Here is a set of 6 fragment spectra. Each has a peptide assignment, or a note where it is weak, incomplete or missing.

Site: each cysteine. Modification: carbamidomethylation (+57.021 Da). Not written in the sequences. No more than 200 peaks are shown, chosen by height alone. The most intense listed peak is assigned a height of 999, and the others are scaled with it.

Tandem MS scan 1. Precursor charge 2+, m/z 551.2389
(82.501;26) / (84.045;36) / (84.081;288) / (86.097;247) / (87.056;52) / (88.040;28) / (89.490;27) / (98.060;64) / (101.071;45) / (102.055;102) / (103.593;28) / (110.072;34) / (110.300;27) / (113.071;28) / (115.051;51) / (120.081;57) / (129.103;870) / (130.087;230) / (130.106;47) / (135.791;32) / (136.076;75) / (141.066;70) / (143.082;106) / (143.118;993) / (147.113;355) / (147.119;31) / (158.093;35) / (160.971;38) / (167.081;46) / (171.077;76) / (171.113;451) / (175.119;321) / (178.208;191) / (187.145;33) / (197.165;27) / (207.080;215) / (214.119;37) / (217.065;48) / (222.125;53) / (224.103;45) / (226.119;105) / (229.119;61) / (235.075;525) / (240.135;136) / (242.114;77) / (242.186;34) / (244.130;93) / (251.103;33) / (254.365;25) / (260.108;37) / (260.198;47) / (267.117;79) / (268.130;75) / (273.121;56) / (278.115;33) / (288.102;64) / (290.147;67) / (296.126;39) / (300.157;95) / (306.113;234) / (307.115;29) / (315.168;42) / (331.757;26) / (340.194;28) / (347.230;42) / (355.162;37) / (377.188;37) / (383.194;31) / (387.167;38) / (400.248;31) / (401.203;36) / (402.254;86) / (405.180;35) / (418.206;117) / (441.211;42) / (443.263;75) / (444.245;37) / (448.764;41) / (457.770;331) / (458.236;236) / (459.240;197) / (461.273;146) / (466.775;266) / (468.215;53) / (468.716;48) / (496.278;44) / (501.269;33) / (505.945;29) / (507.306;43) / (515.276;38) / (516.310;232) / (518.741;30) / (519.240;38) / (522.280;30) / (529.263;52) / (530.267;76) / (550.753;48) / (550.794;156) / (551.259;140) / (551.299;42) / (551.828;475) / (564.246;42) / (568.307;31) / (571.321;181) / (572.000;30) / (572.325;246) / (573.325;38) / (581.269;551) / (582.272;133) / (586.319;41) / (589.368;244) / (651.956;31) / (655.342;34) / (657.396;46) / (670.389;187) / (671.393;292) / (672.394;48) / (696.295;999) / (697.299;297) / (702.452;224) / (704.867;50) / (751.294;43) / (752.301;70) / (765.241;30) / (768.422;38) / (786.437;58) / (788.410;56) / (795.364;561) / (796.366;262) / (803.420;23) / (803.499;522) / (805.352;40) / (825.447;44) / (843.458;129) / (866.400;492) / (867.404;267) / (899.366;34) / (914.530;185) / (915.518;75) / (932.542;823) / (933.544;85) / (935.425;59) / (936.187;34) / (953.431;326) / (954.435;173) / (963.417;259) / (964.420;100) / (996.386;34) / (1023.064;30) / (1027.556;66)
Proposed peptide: M[Oxidation]SAVDYQDR picked at isotope +1 (99%)
Formula: C44H69N13O18S; Share of listed intensity explained: 33%
Peak assignments: 84.045 -> imm Q-NH3, 88.040 -> imm D, 101.071 -> imm Q, 136.076 -> imm Y, 158.093 -> y1-NH3+, 171.077 -> b2-CH4SO+, 175.119 -> y1+, 207.080 -> a2+, 217.065 -> b2-H2O+, 235.075 -> b2+, 242.114 -> b3-CH4SO+, 273.121 -> y2-NH3+, 278.115 -> a3+, 288.102 -> b3-H2O+, 290.147 -> y2+, 306.113 -> b3+, 307.115 -> b3+ M+1, 377.188 -> a4+, 387.167 -> b4-H2O+, 405.180 -> b4+, 418.206 -> y3+, 468.215 -> y8-H2O++, 468.716 -> y8-H2O++ M+1, 518.741 -> parent-CH4SO++, 519.240 -> parent-CH4SO++ M+1, 564.246 -> y4-NH3+, 581.269 -> y4+, 582.272 -> y4+ M+1, 696.295 -> y5+, 697.299 -> y5+ M+1, 795.364 -> y6+, 796.366 -> y6+ M+1, 866.400 -> y7+, 867.404 -> y7+ M+1, 935.425 -> y8-H2O+, 953.431 -> y8+, 954.435 -> y8+ M+1

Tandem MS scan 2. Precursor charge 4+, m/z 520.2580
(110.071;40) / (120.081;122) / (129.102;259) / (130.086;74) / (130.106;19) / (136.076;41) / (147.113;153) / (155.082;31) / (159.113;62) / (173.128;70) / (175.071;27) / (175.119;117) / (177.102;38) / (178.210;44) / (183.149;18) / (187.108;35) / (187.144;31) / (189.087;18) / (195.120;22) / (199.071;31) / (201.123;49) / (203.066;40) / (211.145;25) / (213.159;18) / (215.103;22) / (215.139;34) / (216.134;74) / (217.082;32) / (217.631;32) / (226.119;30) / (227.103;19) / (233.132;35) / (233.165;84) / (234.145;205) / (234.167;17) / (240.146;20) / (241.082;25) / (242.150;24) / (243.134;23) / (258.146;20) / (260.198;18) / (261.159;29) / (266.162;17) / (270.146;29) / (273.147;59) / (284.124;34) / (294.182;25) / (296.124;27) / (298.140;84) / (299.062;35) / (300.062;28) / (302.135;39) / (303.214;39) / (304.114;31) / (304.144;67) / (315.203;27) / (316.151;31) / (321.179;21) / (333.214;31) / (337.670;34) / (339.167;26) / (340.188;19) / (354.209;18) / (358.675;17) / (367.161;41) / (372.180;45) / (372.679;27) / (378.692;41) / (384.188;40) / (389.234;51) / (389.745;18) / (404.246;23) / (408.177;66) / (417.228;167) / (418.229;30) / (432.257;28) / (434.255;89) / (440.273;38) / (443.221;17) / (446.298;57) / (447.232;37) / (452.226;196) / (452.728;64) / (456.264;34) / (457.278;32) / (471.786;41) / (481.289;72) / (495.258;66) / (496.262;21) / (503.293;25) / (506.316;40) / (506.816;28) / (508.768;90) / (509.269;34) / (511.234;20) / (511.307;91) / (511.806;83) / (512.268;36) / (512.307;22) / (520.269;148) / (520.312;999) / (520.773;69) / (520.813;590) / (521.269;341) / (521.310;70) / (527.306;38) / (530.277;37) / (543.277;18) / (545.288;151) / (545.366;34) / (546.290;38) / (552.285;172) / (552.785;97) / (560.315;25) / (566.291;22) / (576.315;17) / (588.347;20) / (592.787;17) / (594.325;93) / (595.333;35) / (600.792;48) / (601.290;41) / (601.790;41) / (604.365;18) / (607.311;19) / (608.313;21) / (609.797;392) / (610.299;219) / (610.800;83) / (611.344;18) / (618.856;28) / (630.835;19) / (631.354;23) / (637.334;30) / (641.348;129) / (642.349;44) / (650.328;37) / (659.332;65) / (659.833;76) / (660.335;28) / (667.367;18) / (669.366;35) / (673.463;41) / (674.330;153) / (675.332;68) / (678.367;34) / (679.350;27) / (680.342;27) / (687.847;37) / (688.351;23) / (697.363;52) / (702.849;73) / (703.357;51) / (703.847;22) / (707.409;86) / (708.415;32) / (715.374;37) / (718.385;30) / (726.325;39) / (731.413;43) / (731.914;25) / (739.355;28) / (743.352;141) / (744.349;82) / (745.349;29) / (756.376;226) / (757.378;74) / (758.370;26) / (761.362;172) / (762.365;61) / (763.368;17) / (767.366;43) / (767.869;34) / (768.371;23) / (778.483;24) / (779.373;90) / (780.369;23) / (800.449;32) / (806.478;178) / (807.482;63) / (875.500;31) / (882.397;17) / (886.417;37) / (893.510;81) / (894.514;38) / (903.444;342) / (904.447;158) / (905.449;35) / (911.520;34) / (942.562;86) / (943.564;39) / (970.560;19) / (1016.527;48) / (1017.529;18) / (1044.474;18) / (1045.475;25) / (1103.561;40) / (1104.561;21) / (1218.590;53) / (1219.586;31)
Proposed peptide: RM[Oxidation]LQESVDSLFDNSHKR (99%)
Formula: C86H140N28O30S; Precursor mass error: +0.9 ppm; Share of listed intensity explained: 48%
Peak assignments: 110.071 -> imm H, 120.081 -> imm F, 159.113 -> int. SV-CO, 173.128 -> int. SL-CO, 175.071 -> int. DS-CO, 175.119 -> y1+, 187.108 -> int. SV, 189.087 -> int. ES-CO, 199.071 -> int. ES-H2O, 201.123 -> int. SL, 203.066 -> int. DS, 215.103 -> int. VD, 217.082 -> int. ES, 233.165 -> int. LF-CO, 234.167 -> int. LF-CO M+1, 240.146 -> b2-CH4SO+, 242.150 -> int. LQ, 261.159 -> int. LF, 266.162 -> int. HK, 273.147 -> b4++, 284.124 -> int. SVD-H2O, 298.140 -> int. ESV-H2O, 302.135 -> int. SVD, 303.214 -> y2+, 304.144 -> b2+, 316.151 -> int. ESV, 321.179 -> y5++, 337.670 -> b5++, 372.180 -> b6-H2O++, 372.679 -> b6-H2O++ M+1, 378.692 -> y6++, 389.234 -> a3+, 417.228 -> b3+, 418.229 -> b3+ M+1, 440.273 -> y3+, 443.221 -> y7-H2O++, 452.226 -> y7++, 452.728 -> y7++ M+1, 481.289 -> b4-CH4SO+, 508.768 -> y8++, 509.269 -> y8++ M+1, 527.306 -> y4+, 543.277 -> y9-H2O++, 545.288 -> b4+, 546.290 -> b4+ M+1, 552.285 -> y9++, 552.785 -> y9++ M+1, 600.792 -> y10-H2O++, 601.290 -> y10-H2O++ M+1, 601.790 -> y10-H2O++ M+2, 609.797 -> y10++, 610.299 -> y10++ M+1, 610.800 -> y10++ M+2, 641.348 -> y5+, 642.349 -> y5+ M+1, 650.328 -> y11-H2O++, 659.332 -> y11++, 659.833 -> y11++ M+1, 660.335 -> y11++ M+2, 674.330 -> b5+, 675.332 -> b5+ M+1, 697.363 -> b6-CH4SO+, 702.849 -> y12++, 703.357 -> y12++ M+1, 703.847 -> y12++ M+2, 739.355 -> y6-NH3+, 743.352 -> b6-H2O+, 744.349 -> b6-H2O+ M+1, 745.349 -> b6-H2O+ M+2, 756.376 -> y6+, 757.378 -> y6+ M+1, 758.370 -> y13-H2O++, 761.362 -> b6+, 762.365 -> b6+ M+1, 763.368 -> b6+ M+2, 767.366 -> y13++, 767.869 -> y13++ M+1, 768.371 -> y13++ M+2, 886.417 -> y7-NH3+, 903.444 -> y7+, 904.447 -> y7+ M+1, 905.449 -> y7+ M+2, 1016.527 -> y8+, 1017.529 -> y8+ M+1, 1044.474 -> b9-H2O+, 1103.561 -> y9+, 1104.561 -> y9+ M+1, 1218.590 -> y10+, 1219.586 -> y10+ M+1

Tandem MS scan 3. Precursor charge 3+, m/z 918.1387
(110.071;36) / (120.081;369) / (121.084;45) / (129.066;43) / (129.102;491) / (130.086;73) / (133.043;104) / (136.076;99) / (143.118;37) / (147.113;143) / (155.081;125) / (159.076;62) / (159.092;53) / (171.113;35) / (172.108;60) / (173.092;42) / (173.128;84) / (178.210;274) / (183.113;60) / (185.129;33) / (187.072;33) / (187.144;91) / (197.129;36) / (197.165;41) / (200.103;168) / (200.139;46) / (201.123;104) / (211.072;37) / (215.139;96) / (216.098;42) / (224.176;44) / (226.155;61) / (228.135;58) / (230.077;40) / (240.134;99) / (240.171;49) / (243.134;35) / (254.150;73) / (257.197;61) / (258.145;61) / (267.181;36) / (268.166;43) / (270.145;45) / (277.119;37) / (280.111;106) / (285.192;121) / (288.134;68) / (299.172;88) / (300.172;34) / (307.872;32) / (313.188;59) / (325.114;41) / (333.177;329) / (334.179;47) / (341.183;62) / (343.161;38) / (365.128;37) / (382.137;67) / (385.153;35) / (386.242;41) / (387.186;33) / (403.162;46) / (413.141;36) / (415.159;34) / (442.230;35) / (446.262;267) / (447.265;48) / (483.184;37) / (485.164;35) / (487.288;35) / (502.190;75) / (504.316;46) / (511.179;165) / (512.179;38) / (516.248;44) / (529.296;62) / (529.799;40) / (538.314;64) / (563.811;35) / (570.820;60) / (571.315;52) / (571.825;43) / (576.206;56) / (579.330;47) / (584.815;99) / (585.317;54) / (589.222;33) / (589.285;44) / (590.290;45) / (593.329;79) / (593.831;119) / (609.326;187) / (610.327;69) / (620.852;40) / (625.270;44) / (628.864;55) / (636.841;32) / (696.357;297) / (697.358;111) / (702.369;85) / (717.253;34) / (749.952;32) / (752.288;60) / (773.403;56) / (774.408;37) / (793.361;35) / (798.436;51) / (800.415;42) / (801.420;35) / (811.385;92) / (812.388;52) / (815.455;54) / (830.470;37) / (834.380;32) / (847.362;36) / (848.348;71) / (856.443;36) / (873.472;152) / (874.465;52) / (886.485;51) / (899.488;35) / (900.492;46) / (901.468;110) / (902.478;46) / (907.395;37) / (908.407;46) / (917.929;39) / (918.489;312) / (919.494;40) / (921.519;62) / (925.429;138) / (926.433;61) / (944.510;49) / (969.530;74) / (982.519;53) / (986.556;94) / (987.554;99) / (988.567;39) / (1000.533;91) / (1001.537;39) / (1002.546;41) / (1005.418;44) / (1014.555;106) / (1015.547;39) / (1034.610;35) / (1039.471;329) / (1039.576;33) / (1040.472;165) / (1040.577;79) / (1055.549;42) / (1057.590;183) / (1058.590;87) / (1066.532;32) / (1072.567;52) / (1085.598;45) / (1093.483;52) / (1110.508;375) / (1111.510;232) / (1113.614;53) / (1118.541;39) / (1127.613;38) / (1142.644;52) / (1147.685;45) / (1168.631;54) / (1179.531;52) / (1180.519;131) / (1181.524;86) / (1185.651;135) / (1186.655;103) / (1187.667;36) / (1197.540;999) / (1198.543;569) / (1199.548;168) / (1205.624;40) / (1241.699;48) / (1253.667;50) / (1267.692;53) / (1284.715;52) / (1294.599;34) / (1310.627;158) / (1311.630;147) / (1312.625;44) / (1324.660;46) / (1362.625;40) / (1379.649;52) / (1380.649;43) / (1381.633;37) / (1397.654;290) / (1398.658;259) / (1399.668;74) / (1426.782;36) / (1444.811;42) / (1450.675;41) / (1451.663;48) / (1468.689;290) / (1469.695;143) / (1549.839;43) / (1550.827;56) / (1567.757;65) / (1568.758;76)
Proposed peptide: not identified

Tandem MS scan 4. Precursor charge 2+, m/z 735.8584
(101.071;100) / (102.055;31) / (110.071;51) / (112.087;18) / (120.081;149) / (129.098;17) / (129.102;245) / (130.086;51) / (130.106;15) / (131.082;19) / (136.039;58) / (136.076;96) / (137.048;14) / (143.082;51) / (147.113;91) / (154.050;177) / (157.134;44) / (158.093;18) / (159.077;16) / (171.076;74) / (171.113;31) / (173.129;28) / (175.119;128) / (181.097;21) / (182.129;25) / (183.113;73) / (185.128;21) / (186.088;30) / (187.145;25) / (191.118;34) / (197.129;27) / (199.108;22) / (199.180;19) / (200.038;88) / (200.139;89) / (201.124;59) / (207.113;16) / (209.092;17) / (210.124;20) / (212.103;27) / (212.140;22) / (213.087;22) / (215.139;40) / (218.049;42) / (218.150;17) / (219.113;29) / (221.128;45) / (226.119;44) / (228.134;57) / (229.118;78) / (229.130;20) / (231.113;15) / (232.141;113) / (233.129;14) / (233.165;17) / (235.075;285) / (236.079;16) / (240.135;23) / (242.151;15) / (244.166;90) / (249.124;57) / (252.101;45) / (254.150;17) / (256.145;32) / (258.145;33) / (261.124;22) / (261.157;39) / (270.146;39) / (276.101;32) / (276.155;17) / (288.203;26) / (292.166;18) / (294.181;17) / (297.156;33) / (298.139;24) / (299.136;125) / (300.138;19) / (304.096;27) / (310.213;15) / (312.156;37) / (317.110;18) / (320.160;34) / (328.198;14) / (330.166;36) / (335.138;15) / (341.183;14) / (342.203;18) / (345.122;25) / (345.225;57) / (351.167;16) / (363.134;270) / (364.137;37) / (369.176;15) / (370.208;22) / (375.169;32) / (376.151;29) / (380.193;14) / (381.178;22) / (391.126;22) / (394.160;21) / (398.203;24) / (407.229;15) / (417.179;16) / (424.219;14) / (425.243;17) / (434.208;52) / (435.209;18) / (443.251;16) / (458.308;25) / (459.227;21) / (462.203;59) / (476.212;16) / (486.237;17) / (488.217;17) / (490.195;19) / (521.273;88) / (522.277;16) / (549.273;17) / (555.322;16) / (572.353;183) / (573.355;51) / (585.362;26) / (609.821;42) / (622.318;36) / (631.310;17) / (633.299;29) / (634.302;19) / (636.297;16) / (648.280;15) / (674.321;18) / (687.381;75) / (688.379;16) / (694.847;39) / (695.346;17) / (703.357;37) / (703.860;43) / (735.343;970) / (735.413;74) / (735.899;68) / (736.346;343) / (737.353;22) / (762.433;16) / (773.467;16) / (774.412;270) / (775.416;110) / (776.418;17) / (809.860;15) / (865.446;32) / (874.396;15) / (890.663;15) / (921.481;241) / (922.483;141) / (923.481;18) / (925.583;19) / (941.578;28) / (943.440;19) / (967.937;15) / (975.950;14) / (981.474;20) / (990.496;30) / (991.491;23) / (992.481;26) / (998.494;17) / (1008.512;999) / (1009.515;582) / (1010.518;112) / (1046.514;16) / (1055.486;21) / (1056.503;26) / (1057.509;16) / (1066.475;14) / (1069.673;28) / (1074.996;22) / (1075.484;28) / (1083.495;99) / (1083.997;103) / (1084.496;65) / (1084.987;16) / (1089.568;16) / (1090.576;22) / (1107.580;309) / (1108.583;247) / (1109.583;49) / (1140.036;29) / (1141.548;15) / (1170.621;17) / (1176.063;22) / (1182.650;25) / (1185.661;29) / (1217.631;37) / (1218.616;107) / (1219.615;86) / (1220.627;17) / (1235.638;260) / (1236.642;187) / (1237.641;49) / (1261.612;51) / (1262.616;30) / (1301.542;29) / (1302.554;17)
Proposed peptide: SM[Oxidation]QVSFSDNLLGR picked at isotope +1 (99%)
Formula: C61H100N18O22S; Share of listed intensity explained: 52%
Peak assignments: 101.071 -> imm Q, 112.087 -> imm R-NH3, 120.081 -> imm F, 158.093 -> y1-NH3+, 171.076 -> b2-CH4SO+, 171.113 -> int. LG, 175.119 -> y1+, 200.139 -> int. QV-CO, 228.134 -> int. QV, 232.141 -> y2+, 235.075 -> b2+, 236.079 -> b2+ M+1, 276.101 -> int. M[Oxidation]Q, 299.136 -> b3-CH4SO+, 300.138 -> b3-CH4SO+ M+1, 317.110 -> int. SDN, 328.198 -> y3-NH3+, 335.138 -> a3+, 345.122 -> b3-H2O+, 345.225 -> y3+, 363.134 -> b3+, 364.137 -> b3+ M+1, 375.169 -> int. M[Oxidation]QV, 398.203 -> b4-CH4SO+, 434.208 -> a4+, 435.209 -> a4+ M+1, 458.308 -> y4+, 462.203 -> b4+, 555.322 -> y5-NH3+, 572.353 -> y5+, 573.355 -> y5+ M+1, 687.381 -> y6+, 688.379 -> y6+ M+1, 703.357 -> parent-CH4SO++, 703.860 -> parent-CH4SO++ M+1, 774.412 -> y7+, 775.416 -> y7+ M+1, 776.418 -> y7+ M+2, 921.481 -> y8+, 922.483 -> y8+ M+1, 923.481 -> y8+ M+2, 990.496 -> y9-H2O+, 991.491 -> y9-H2O+ M+1, 992.481 -> y9-H2O+ M+2, 1008.512 -> y9+, 1009.515 -> y9+ M+1, 1010.518 -> y9+ M+2, 1089.568 -> y10-H2O+, 1090.576 -> y10-H2O+ M+1, 1107.580 -> y10+, 1108.583 -> y10+ M+1, 1109.583 -> y10+ M+2, 1217.631 -> y11-H2O+, 1218.616 -> y11-NH3+, 1219.615 -> y11-NH3+ M+1, 1220.627 -> y11-NH3+ M+2, 1235.638 -> y11+, 1236.642 -> y11+ M+1, 1237.641 -> y11+ M+2

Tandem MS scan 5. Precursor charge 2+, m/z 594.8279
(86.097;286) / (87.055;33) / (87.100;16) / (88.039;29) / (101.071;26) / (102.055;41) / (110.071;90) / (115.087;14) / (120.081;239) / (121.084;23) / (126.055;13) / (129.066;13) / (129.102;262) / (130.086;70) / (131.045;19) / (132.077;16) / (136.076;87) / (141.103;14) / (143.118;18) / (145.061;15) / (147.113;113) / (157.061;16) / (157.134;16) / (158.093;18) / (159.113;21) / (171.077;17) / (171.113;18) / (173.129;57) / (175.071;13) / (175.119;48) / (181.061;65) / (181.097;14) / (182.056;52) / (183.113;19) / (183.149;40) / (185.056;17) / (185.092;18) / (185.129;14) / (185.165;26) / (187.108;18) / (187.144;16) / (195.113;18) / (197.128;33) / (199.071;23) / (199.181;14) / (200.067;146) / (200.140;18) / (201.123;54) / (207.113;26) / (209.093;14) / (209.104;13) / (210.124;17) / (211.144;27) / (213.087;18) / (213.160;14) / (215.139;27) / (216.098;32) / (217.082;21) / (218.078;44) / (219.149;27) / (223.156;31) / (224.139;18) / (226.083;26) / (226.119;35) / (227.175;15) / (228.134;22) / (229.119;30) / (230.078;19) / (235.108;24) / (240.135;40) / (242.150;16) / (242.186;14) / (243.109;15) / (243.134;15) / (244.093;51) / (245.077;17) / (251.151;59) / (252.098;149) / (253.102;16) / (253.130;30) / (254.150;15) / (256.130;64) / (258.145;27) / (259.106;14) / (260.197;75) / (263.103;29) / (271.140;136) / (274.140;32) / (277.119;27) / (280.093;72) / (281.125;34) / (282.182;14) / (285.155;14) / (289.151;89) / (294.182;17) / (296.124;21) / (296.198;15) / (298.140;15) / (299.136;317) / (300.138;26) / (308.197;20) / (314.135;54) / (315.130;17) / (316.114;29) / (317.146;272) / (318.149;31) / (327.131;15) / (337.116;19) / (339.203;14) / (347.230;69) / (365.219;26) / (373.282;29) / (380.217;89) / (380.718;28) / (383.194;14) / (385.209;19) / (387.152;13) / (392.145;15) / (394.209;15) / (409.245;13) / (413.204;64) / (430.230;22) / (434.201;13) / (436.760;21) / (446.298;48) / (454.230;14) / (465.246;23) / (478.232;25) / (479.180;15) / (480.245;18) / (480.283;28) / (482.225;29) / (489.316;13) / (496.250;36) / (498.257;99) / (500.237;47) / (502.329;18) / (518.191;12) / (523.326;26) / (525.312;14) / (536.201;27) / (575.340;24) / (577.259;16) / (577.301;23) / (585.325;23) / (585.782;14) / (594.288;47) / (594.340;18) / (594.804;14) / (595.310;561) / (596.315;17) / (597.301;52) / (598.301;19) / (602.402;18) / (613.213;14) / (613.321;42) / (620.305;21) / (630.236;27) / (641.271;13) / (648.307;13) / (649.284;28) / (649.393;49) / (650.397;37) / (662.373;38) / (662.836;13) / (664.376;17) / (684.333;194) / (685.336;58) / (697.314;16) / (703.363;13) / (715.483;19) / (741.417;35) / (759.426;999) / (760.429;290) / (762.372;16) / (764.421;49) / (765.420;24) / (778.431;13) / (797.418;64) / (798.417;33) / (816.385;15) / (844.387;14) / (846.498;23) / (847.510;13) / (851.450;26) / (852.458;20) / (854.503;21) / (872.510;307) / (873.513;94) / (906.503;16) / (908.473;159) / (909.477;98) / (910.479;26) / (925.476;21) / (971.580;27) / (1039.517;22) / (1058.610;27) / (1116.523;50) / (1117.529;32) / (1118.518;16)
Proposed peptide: [Acetyl]-SSVLPSEVSLK picked at isotope +1 (90%)
Formula: C52H90N12O19; Share of listed intensity explained: 34%
Peak assignments: 86.097 -> imm L/I, 87.100 -> imm L/I M+1, 102.055 -> a1+, 129.102 -> y1-H2O+, 130.086 -> y1-NH3+, 147.113 -> y1+, 199.071 -> b2-H2O+, 217.082 -> b2+, 242.186 -> y2-H2O+, 260.197 -> y2+, 296.124 -> int. PSE-H2O, 298.140 -> b3-H2O+, 314.135 -> int. PSE, 347.230 -> y3+, 380.217 -> y7++, 380.718 -> y7++ M+1, 413.204 -> int. PSEV, 436.760 -> y8++, 446.298 -> y4+, 500.237 -> int. PSEVS, 575.340 -> y5+, 585.325 -> parent-H2O++, 613.321 -> b6+, 662.373 -> y6+, 741.417 -> y7-H2O+, 759.426 -> y7+, 760.429 -> y7+ M+1, 854.503 -> y8-H2O+, 872.510 -> y8+, 873.513 -> y8+ M+1, 971.580 -> y9+, 1058.610 -> y10+

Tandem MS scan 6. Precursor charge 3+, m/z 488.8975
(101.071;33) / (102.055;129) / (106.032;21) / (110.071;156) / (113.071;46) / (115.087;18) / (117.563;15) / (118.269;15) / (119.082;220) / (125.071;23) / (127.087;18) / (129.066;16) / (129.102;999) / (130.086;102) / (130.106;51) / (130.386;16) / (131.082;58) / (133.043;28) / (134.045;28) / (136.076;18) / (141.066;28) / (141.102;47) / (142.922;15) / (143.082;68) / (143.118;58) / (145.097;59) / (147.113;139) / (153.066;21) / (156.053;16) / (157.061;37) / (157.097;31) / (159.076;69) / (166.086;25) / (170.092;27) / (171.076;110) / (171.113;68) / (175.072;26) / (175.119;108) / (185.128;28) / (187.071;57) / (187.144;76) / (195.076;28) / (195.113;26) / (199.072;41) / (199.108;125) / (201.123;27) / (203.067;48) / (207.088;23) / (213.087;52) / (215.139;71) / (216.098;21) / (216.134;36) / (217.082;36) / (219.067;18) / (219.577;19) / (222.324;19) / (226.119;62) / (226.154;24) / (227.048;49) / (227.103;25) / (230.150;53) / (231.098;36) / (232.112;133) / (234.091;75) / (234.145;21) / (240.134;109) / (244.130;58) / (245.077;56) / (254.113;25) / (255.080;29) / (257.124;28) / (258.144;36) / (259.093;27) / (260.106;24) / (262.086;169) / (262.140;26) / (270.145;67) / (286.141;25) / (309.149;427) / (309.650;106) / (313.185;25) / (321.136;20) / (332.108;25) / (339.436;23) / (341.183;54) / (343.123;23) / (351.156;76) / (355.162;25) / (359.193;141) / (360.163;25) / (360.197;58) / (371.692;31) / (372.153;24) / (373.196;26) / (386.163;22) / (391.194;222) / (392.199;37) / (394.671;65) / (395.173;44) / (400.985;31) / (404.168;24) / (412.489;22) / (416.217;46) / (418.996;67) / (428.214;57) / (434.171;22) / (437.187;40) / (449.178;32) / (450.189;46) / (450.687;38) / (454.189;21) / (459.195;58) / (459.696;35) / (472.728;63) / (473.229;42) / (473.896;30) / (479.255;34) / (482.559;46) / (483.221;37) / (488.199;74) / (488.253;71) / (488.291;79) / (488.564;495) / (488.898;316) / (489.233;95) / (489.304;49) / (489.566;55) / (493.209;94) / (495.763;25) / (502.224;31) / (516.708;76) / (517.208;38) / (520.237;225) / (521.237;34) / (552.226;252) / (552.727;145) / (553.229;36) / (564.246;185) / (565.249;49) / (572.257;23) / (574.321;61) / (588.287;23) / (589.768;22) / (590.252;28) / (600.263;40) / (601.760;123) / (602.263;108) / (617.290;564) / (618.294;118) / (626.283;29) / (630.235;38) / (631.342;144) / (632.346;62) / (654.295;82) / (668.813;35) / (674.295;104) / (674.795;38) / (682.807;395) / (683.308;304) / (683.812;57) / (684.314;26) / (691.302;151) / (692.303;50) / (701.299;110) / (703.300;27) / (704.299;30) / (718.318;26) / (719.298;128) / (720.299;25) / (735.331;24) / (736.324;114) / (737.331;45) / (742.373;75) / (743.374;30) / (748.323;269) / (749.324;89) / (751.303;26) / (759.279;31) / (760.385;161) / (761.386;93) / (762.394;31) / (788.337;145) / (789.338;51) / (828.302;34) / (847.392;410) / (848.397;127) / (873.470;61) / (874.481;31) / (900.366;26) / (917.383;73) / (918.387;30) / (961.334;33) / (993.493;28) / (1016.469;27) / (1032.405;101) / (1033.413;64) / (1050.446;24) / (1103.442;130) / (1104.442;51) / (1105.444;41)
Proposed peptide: no confident match

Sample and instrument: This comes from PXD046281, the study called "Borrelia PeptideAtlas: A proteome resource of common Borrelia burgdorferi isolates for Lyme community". The sample analysed here came from Borreliella burgdorferi.